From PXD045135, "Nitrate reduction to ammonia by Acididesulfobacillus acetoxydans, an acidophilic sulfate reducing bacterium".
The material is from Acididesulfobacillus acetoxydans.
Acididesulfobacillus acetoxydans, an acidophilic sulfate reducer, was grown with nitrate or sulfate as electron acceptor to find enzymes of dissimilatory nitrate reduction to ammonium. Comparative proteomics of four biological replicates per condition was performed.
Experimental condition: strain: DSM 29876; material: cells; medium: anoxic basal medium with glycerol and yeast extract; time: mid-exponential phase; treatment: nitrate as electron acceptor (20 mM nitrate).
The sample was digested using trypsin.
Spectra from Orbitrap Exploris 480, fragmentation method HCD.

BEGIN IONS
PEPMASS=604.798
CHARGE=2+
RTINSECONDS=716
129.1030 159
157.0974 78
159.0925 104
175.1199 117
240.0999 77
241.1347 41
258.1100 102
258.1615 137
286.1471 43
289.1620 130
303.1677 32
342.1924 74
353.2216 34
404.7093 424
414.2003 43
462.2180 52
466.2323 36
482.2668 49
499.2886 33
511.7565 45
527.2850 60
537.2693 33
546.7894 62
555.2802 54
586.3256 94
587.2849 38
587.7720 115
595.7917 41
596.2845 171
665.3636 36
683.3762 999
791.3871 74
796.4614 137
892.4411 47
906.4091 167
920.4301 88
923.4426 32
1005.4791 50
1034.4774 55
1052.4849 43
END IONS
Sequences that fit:
#1 WVDYARENR 99%
Backbone bonds with an ion: 6 of 8; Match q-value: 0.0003; Protein: LL-diaminopimelate aminotransferase (dapL, A0A8S0WVK0); Protein positions: 201-209; Residues whose order the peaks leave open: Y4-R6
Annotated peaks:
y1 175.1199
y2 289.1620
y6^2 404.7093
y7 923.4426
y7^2 462.2180
y8^2 511.7565
b6 791.3871
b7 920.4301
b8 1034.4774
y7-NH3 906.4091
y8-NH3 1005.4791
a2 258.1615
a7 892.4411
precursor-H2O^2 595.7917
precursor-NH3^2 596.2845
imm. W 159.0925
Likely co-fragmented peptide: GVEQLPPAEAAK (2+), giving b2 157.0974, b4 414.2003, b5 527.2850, y6 586.3256, y7 683.3762, y8 796.4614